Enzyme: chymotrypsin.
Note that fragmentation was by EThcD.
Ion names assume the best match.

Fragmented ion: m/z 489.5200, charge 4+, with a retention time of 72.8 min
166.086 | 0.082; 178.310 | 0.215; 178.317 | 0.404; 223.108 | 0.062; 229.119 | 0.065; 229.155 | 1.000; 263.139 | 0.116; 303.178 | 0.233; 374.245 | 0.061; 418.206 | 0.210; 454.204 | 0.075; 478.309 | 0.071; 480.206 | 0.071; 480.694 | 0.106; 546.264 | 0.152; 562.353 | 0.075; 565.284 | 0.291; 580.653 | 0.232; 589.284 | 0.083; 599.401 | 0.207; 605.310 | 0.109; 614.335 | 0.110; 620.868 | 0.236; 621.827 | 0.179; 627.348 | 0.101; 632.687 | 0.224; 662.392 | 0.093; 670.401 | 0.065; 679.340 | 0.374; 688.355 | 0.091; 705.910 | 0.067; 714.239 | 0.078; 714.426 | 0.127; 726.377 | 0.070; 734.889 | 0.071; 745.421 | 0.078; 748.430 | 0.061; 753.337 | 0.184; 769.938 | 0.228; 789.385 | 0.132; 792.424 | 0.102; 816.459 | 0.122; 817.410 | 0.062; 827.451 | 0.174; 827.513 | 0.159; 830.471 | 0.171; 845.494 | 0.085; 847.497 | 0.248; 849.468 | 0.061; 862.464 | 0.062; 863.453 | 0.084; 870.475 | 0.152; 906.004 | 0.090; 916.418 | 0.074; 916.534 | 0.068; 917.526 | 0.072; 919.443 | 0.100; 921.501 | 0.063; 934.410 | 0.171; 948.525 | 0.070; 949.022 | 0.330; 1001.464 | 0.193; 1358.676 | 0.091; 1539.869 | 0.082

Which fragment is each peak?
internal ID	229.119
c2	303.178
c3	418.206
z8^2	478.309
c4	546.264
c10^2	565.284
c15^3	580.653
z5	599.401
c16^3	614.335
y11^2	620.868
c11^2	621.827
z12^2	662.392
y12^2	670.401
c12^2	679.340
z13^2	705.910
z6	714.426
z14^2	769.938
c7	789.385
c14^2	792.424
z15^2	827.451
z7	827.513
c15^2	870.475
c9	1001.464
z14+H	1539.869

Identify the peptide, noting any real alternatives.
ERDQSVGDPKIDLIRTL (0.99)